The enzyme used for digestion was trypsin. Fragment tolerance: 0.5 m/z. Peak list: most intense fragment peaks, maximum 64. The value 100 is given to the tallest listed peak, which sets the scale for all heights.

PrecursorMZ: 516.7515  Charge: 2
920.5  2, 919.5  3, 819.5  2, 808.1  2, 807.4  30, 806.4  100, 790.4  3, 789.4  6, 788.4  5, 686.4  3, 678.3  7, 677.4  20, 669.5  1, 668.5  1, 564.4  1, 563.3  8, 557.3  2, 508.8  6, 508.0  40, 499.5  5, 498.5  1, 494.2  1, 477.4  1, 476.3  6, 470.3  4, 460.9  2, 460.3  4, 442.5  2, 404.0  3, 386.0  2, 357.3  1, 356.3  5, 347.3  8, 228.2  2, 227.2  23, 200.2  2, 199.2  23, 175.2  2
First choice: IIENSEGDR [99%]
Modified residues: none; Chemical formula: C41H69N13O18; Mass error: +0.1 ppm; Matched intensity: 91%; Cleavages seen: 7 of 8; Residues the ladder does not order: G7-D8
Fragment ions: 175.2 y1; 199.2 a2; 227.2 b2; 347.3 y3; 356.3 b3; 357.3 b3 13C; 404.0 y7^2+; 460.3 y8^2+; 470.3 b4; 476.3 y4; 477.4 y4 13C; 508.0 p-H2O^2+; 557.3 b5; 563.3 y5; 564.4 y5 13C; 677.4 y6; 678.3 y6 13C; 686.4 b6; 788.4 y7-H2O; 789.4 y7-NH3; 790.4 y7-NH3 13C; 806.4 y7; 807.4 y7 13C; 919.5 y8; 920.5 y8 13C